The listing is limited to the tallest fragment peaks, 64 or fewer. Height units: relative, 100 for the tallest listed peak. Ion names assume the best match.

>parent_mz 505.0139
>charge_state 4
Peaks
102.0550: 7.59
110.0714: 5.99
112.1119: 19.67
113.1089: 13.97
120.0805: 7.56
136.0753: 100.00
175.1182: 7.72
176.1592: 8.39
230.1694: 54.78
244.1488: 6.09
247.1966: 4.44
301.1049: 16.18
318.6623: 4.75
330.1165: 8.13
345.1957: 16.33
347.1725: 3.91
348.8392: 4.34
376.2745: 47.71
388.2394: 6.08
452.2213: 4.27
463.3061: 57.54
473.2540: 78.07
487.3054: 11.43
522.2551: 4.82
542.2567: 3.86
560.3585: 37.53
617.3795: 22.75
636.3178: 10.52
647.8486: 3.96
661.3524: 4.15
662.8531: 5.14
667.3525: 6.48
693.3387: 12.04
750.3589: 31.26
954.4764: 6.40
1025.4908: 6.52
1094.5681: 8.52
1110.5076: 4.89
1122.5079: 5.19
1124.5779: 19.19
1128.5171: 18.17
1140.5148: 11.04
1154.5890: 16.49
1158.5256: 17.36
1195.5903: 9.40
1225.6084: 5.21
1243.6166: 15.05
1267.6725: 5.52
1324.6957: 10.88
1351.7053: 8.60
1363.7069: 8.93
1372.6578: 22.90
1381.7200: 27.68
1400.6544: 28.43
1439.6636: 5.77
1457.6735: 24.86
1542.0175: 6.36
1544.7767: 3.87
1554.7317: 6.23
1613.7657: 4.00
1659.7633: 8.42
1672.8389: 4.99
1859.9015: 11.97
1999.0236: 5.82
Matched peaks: 376.27 (y(1)) | 463.31 (y(2)) | 560.36 (y(3)) | 617.38 (y(4)) | 1154.59 (y(9)) | 1267.67 (y(10)) | 1324.70 (y(11)) | 662.85 (y(11)++) | 1381.72 (y(12)) | 1544.78 (y(13)) | 1672.84 (y(15)) | 345.20 (b(1)) | 473.25 (b(3)) | 636.32 (b(4)) | 693.34 (b(5)) | 750.36 (b(6)) | 1400.65 (b(12)) | 1457.67 (b(13)) | 1554.73 (b(14)) | 1363.71 (y(12)-H2O) | 1439.66 (b(13)-H2O) | 388.24 (a(2)) | 1372.66 (a(12)) | 136.08 (Imm-Y) | 230.17 (tag ion)
Call: [TMT6plex]-DAGYGGLGLSIEGPSK[TMT6plex] with a calcium ion in place of two protons (+37.947 Da); the site is not settled 90%
Precursor neutral mass: 2016.026 Da

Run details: Sample from Nematostella vectensis. Recorded for this sample: material: decellularized mesoglea (extracellular matrix). Cleaved with trypsin. MS instrument: Q Exactive.